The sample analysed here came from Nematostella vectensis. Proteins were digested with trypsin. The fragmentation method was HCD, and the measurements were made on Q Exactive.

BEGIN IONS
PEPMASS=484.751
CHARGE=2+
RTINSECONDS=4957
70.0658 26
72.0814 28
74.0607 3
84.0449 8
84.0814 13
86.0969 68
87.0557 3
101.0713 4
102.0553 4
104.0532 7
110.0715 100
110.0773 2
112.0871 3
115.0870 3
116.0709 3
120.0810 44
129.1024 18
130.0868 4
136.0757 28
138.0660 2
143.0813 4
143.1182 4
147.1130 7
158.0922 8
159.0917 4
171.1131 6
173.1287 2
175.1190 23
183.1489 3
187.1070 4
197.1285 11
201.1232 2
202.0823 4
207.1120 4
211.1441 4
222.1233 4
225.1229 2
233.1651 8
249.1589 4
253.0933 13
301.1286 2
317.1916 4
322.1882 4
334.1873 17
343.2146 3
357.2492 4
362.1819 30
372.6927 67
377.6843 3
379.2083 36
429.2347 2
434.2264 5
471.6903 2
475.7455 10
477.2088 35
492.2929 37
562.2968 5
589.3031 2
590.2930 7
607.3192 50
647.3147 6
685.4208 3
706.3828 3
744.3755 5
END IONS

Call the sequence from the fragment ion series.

Precursor m/z 484.751 at 2+ works out to 967.487 Da neutral mass.

Reading from the C-terminal end, the y series starts at water plus a proton (19.018):
y1 175.1190: +156.1012 = R
y2 322.1882: +147.0692 = F
y3 379.2083: +57.0201 = G
y4 492.2929: +113.0846 = L/I
y5 607.3192: +115.0263 = D
y6 744.3755: +137.0563 = H
From the last y ion up to MH+: 224.12 = a gap (residues unknown)

From a start of one proton (1.007), the b ions read from the N-terminal end:
b? 225.1229: +224.1156 = a gap (residues unknown)
b? 362.1819: +137.0590 = H
b? 477.2088: +115.0269 = D
b? 590.2930: +113.0842 = L/I
b? 647.3147: +57.0217 = G
Difference between MH+ less water and the last b ion: 303.17 = a gap that fits F + R (order open)

Putting the steps together: (224.1156 Da)HDLGFR. This is not a full sequence. I and L are not distinguished.

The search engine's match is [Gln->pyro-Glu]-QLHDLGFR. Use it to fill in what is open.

224.1156: [Gln->pyro-Glu]-QL, 224.116 by calculation
Its calculated mass is 967.488 Da, and the precursor gives 967.487.

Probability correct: 0.99
Ion assignments:
84.04,a1
86.10,immonium L/I
101.07,immonium Q
110.07,immonium H
112.09,immonium R-NH3
120.08,immonium F
143.12,LG-CO internal
158.09,y1-NH3
171.11,LG internal
175.12,y1
197.13,a2
207.11,b2-H2O
225.12,b2
253.09,HD internal
322.19,y2
334.19,a3
362.18,b3
372.69,y6^2
379.21,y3
429.23,y7^2
475.75,prec-H2O^2
477.21,b4
492.29,y4
562.30,a5
589.30,y5-H2O
590.29,b5
607.32,y5
647.31,b6
744.38,y6